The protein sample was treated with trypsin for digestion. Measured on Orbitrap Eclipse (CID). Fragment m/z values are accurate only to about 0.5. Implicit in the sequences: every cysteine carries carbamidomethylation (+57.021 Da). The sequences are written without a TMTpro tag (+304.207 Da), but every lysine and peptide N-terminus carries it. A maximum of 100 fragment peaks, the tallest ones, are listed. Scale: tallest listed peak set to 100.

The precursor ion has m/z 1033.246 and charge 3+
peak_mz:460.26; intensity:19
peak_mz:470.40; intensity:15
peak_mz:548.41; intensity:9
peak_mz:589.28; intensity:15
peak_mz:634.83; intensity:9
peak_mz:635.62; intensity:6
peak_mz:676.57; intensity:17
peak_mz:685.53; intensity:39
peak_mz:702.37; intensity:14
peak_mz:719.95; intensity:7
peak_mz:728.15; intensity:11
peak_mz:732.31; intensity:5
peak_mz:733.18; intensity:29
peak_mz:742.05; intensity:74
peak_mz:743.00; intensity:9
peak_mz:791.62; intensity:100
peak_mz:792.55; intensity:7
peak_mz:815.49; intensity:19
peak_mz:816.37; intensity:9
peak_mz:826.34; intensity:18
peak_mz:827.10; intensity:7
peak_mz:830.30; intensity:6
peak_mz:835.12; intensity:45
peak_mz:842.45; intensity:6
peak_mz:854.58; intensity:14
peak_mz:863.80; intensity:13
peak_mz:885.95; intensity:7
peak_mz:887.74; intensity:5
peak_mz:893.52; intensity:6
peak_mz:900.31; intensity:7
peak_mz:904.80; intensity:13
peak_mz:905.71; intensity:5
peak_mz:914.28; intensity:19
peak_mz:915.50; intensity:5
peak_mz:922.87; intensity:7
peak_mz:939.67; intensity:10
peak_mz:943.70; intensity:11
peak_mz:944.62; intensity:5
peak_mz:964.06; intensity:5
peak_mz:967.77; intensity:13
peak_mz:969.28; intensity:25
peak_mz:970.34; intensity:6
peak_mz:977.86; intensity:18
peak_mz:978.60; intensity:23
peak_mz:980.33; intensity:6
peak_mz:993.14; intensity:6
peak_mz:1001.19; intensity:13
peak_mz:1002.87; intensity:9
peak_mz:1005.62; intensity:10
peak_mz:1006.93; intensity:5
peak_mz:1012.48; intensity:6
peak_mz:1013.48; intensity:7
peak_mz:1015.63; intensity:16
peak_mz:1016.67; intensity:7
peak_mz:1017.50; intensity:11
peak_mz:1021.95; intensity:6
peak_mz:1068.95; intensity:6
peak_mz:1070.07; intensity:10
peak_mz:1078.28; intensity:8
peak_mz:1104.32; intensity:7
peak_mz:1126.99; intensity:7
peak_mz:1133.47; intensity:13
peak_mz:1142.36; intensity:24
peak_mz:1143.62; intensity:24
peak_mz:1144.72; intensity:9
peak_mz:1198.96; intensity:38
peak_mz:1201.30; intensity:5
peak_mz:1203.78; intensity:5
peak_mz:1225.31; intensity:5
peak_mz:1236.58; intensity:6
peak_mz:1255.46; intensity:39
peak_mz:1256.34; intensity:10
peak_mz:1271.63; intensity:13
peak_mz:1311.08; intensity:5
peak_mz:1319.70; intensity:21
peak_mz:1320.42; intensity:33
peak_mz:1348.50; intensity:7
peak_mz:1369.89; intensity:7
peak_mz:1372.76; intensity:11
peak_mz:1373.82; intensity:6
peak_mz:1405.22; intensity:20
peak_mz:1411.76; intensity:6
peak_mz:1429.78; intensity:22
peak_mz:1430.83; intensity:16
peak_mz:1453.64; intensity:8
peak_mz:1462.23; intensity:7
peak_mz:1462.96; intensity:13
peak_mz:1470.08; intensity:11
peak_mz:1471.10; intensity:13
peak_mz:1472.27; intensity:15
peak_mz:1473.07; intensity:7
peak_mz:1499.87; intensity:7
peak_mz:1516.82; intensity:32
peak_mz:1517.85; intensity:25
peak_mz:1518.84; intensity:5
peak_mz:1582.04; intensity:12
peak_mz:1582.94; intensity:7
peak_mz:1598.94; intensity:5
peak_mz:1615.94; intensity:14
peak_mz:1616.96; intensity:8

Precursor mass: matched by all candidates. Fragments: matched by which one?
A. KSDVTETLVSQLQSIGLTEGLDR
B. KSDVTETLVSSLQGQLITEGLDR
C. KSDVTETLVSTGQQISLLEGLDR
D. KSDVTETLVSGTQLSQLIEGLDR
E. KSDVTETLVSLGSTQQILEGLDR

D: KSDVTETLVSGTQLSQLIEGLDR. Matched b and y ions by option: 21 for A, 21 for B, 31 for C, 33 for D and 28 for E.

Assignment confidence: 0.99
Ion assignments: 460.26 is y4+, 470.40 is b3++, 589.28 is y5+, 634.83 is b6++, 685.53 is b7++, 702.37 is y6+, 742.05 is b8++, 791.62 is b9++, 815.49 is y7+, 816.37 is y7+ iso1, 835.12 is b10++, 854.58 is b11-H2O++, 863.80 is b11++, 914.28 is b12++, 939.67 is b3+, 969.28 is b13-H2O++, 1012.48 is y9-H2O+, 1078.28 is b15++, 1142.36 is b16++, 1143.62 is y10+, 1144.72 is y10+ iso1, 1198.96 is b17++, 1255.46 is b18++, 1271.63 is y11+, 1319.70 is b19++, 1348.50 is b20++, 1369.89 is b7+, 1372.76 is y12+, 1373.82 is y12+ iso1, 1411.76 is y13-H2O+, 1429.78 is y13+, 1430.83 is y13+ iso1, 1462.23 is b22++, 1516.82 is y14+, 1517.85 is y14+ iso1, 1582.04 is b9+, 1582.94 is b9+ iso1, 1615.94 is y15+, 1616.96 is y15+ iso1